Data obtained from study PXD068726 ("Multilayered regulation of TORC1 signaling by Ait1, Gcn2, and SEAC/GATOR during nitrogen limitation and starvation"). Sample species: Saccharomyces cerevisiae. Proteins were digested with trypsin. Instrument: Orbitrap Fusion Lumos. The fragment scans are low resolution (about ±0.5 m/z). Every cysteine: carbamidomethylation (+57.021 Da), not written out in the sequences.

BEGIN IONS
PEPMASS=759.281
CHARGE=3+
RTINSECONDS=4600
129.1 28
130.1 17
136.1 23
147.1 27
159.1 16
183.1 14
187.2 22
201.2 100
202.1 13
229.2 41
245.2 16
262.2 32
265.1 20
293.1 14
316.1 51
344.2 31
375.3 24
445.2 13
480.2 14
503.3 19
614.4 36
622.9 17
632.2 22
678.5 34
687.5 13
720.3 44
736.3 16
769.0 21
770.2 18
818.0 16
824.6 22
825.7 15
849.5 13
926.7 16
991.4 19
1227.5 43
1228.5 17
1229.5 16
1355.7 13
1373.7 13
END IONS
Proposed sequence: VEDAEYES(ph)S(ph)DDEDEKLDK (confidence 0.85); alternatively VEDAEY(ph)ES(ph)SDDEDEKLDK (confidence 0.05); alternatively VEDAEY(ph)ESS(ph)DDEDEKLDK (confidence 0.05)
The peaks do not settle the modification site.
Elemental formula: C86H132N20O48P2 | Precursor neutral mass: 2274.821 Da
Annotated peaks (best match): 129.1 (y1-H2O), 136.1 (Imm-Y), 147.1 (y1), 201.2 (a2), 229.2 (b2), 245.2 (y2-NH3), 262.2 (y2), 316.1 (a3), 344.2 (b3), 375.3 (y3), 503.3 (y4), 632.2 (y5), 720.3 (y17-H2O 3+ or y11 2+), 736.3 (y12-H3PO4 2+), 818.0 (y13-H3PO4 2+), 991.4 (y8)